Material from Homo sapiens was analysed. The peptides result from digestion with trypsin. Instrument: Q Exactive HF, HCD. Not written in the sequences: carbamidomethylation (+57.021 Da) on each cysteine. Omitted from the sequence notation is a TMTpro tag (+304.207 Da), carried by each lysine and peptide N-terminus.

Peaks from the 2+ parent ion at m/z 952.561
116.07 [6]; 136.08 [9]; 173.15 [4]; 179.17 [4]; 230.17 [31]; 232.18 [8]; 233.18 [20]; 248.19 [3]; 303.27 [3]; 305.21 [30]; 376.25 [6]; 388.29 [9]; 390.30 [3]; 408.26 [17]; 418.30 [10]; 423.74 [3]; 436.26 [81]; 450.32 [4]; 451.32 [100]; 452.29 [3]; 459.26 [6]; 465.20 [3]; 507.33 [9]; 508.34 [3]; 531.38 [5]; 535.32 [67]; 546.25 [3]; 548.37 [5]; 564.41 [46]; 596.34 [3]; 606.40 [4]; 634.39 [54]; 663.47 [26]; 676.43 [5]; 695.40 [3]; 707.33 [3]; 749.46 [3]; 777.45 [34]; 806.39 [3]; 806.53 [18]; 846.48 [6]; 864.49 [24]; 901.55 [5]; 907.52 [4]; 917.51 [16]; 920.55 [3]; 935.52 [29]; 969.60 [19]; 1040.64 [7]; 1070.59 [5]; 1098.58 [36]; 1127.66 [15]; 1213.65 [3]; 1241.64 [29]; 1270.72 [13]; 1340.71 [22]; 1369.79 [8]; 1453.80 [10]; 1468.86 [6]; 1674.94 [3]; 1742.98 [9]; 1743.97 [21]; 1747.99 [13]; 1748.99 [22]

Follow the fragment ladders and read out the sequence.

The 2+ precursor at m/z 952.561 corresponds to a neutral mass of 1903.107 Da.

Reading from the C-terminal end, the y series starts at water plus a proton (19.018):
y1 451.32: +432.30 = K(+304.21)
y2 564.41: +113.09 = L/I
y3 663.47: +99.06 = V
y4 806.53: +143.06 = E(+14.02)
y5 969.60: +163.07 = Y
y6 1040.64: +71.04 = A
y7 1127.66: +87.02 = S
y8 1270.72: +143.06 = E(+14.02)
y9 1369.79: +99.07 = V
y10 1468.86: +99.07 = V
Beyond the last y ion, up to the whole peptide (MH+): 435.25 = M with the terminal +304.21

b ions: N-terminus first, starting mass one proton (1.007):
b1 436.26: +435.25 = M with the terminal +304.21
b2 535.32: +99.06 = V
b3 634.39: +99.07 = V
b4 777.45: +143.06 = E(+14.02)
b5 864.49: +87.04 = S
b6 935.52: +71.03 = A
b7 1098.58: +163.06 = Y
b8 1241.64: +143.06 = E(+14.02)
b9 1340.71: +99.07 = V
b10 1453.80: +113.09 = L/I
Last b ion to MH+ minus water: 432.30 = K(+304.21)

Match: MVVE[Methyl]SAYE[Methyl]VIK, calculated mass 1903.099 Da. These steps cannot tell L from I.

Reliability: probable, 90%
Peak assignments: y1 451.32; y2 564.41; y3 663.47; y4 806.53; y5 969.60; y6 1040.64; y7 1127.66; y8 1270.72; y9 1369.79; y10 1468.86; b1 436.26; b2 535.32; b3 634.39; b4 777.45; b5 864.49; b6 935.52; b7 1098.58; b8 1241.64; b9 1340.71; b10 1453.80; b5-H2O 846.48; b6-H2O 917.51; a1 408.26; a2 507.33; a3 606.40; a4 749.46; a6 907.52; a7 1070.59; a8 1213.65; E[Methyl]SAY internal 465.20; immonium Y 136.08; intact tag 305.21